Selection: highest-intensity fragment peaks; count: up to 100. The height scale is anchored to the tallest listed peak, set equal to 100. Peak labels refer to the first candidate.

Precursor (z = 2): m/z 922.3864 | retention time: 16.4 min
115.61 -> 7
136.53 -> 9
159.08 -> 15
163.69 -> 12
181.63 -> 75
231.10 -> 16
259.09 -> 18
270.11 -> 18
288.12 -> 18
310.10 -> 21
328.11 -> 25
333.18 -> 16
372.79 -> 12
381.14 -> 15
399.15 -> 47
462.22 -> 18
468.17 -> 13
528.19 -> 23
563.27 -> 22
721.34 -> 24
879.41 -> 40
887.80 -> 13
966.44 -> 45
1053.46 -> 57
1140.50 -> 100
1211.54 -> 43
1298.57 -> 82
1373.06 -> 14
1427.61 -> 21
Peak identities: y3 +GEK = 333.18; y4 +E = 462.22; y5 +T = 563.27; y7 +GT = 721.34; y9 +GT = 879.41; y10 +S = 966.44; y11 +S = 1053.46; y12 +S = 1140.50; y13 +A = 1211.54; y14 +S = 1298.57; y15 +E = 1427.61; b2 +EE = 259.09; b3-H2O = 328.11; b4-H2O = 399.15; b5-H2O = 528.19; a2 = 231.10; internal-SA = 159.08; internal-ESA-H2O = 270.11; internal-ESA = 288.12
Leading candidate: EESAESASSSGTGTTEGEK - 0.99
Modifications: none; Elemental formula: C70H114N20O38; Calculated mass: 1842.7603 Da; Mass error: -1.1 ppm; Measured neutral mass: 1842.758 Da; Stretches of unproven order: S3-A4, G11-T12, G13-T14, G17-K19

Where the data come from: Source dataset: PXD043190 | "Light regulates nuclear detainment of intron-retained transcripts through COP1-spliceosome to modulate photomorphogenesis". Sample species: Arabidopsis thaliana. Sample details: genotype: DCS1 overexpression (YFP tag); treatment: immunoprecipitation bait DCS1 (YFP tag). The proteins had been digested by trypsin. Mass spectrometer: Orbitrap Fusion. Fragmentation method: HCD.